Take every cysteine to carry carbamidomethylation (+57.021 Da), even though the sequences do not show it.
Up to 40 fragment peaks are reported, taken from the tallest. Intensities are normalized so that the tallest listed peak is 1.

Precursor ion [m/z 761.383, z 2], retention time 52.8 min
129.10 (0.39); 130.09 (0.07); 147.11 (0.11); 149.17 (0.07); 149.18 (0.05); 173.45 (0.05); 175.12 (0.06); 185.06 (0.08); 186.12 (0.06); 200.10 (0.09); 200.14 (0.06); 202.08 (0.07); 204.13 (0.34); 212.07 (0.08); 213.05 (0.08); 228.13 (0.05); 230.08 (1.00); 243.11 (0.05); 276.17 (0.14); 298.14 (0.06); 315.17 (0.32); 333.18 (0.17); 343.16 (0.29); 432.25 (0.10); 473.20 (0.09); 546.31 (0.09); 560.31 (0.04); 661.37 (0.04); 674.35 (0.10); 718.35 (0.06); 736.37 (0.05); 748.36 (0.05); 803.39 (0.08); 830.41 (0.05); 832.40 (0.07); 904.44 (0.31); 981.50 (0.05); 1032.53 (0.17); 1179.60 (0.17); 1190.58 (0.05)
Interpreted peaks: 147.11 [y1] | 204.13 [y2] | 333.18 [y3] | 432.25 [y4] | 560.31 [y5] | 674.35 [y6] | 803.39 [y7] | 904.44 [y8] | 1032.53 [y9] | 1179.60 [y10] | 230.08 [b2] | 343.16 [b3] | 129.10 [y1-H2O] | 130.09 [y1-NH3] | 186.12 [y2-H2O] | 212.07 [b2-H2O] | 213.05 [b2-NH3] | 473.20 [b4-NH3] | 830.41 [b7-H2O] | 202.08 [a2] | 315.17 [a3] | 200.14 [internal NI-CO] | 228.13 [internal NI] | 243.11 [internal NQ] | 276.17 [internal FK]
Plausible peptides:
1) DNIFKTENQVEGK	99%
Modified residues: none; Molecular formula: C65H104N18O24; Backbone bonds with an ion: 11 of 12; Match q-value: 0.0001; Protein match: Leucine--tRNA ligase (leuS, Q8RIQ3); Protein positions: 20-32; Organism: Fusobacterium nucleatum; Observed mass: 1520.751 Da; Residues the ladder does not order: D1-N2

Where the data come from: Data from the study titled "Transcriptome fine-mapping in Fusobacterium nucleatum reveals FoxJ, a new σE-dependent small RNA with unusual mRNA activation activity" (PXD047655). The sample analysed here came from Fusobacterium nucleatum subsp. nucleatum ATCC 23726. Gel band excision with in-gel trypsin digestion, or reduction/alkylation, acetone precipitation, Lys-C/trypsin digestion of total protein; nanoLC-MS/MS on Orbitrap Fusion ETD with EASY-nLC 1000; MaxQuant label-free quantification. For digestion, trypsin was used. MS instrument: Orbitrap Fusion | fragmentation: HCD.